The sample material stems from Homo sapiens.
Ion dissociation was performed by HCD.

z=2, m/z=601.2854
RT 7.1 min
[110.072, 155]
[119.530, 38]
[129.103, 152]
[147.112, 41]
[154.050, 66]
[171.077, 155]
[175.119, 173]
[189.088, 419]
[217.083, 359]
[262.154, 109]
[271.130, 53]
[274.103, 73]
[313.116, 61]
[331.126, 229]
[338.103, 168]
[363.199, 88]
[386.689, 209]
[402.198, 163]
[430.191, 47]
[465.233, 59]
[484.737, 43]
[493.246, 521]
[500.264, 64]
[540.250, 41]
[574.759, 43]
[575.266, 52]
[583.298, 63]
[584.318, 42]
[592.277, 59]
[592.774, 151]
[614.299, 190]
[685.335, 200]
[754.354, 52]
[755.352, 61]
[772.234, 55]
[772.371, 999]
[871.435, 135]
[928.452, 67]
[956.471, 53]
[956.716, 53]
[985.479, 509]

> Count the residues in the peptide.
It contains 12 residues.

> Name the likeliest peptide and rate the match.
SEGGVSANHTSR 0.99

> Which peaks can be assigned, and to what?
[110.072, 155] H immonium
[119.530, 38] unknown
[129.103, 152] unknown
[147.112, 41] unknown
[154.050, 66] unknown
[171.077, 155] unknown
[175.119, 173] y1
[189.088, 419] a2
[217.083, 359] b2
[262.154, 109] y2
[271.130, 53] unknown
[274.103, 73] b3
[313.116, 61] b4-H2O
[331.126, 229] b4
[338.103, 168] unknown
[363.199, 88] y3
[386.689, 209] y7++
[402.198, 163] a5
[430.191, 47] b5
[465.233, 59] unknown
[484.737, 43] y10-NH3++
[493.246, 521] y10++
[500.264, 64] y4
[540.250, 41] unknown
[574.759, 43] unknown
[575.266, 52] unknown
[583.298, 63] unknown
[584.318, 42] unknown
[592.277, 59] parent-H2O++
[592.774, 151] parent-NH3++
[614.299, 190] y5
[685.335, 200] y6
[754.354, 52] y7-H2O
[755.352, 61] y7-NH3
[772.234, 55] unknown
[772.371, 999] y7
[871.435, 135] y8
[928.452, 67] y9
[956.471, 53] unknown
[956.716, 53] unknown
[985.479, 509] y10